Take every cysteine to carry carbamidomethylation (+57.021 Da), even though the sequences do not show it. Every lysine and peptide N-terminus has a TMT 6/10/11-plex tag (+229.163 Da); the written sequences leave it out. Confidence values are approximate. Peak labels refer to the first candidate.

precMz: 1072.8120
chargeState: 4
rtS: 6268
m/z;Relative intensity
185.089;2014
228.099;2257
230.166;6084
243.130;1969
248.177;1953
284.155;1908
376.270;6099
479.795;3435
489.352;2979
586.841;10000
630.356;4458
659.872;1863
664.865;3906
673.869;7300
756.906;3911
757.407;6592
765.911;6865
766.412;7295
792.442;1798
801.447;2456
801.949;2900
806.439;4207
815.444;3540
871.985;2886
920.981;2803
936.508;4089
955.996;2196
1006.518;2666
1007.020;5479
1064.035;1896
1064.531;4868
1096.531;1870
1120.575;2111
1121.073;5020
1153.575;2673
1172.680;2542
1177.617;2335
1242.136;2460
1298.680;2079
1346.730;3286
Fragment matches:
- y1 +K, 376.270
- y2 +I, 489.352
- b4(2+), 479.795
- b6 +VD, 1172.680
- b6(2+), 586.841
- b7(2+) +S, 630.356
- b8 +S, 1346.730
- b8(2+), 673.869
- b10(2+) +PS, 765.911
- b11(2+) +V, 815.444
- b12(2+) +L, 871.985
- b13(2+) +E, 936.508
- b8-H2O(2+), 664.865
- b10-H2O(2+), 756.906
- b11-H2O(2+), 806.439
- int SP, 185.089
- int EI, 243.130
- int PSV, 284.155
- cleaved tag, 230.166
- b10-H2O(2+)+i, 757.407
- b10(2+)+i, 766.412
Ranking: {"KEIEVDSSPSVLEILDTAGTEQFASM[Oxidation]RDLYIK": "90%"}
Mods: oxidation on M26
Theoretical neutral mass: 4287.2805 Da
Precursor mass error: -14.3 ppm
Bond coverage: 10 of 31
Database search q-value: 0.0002
Observed mass: 4287.219 Da
Stretches of unproven order: K1-E4, V5-D6, P9-S10, I14-Y30

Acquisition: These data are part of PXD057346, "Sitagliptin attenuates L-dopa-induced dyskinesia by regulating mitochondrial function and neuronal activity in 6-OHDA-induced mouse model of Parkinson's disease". Source species: Mus musculus. Digested with trypsin. Spectra from Orbitrap Exploris 240, fragmentation method HCD.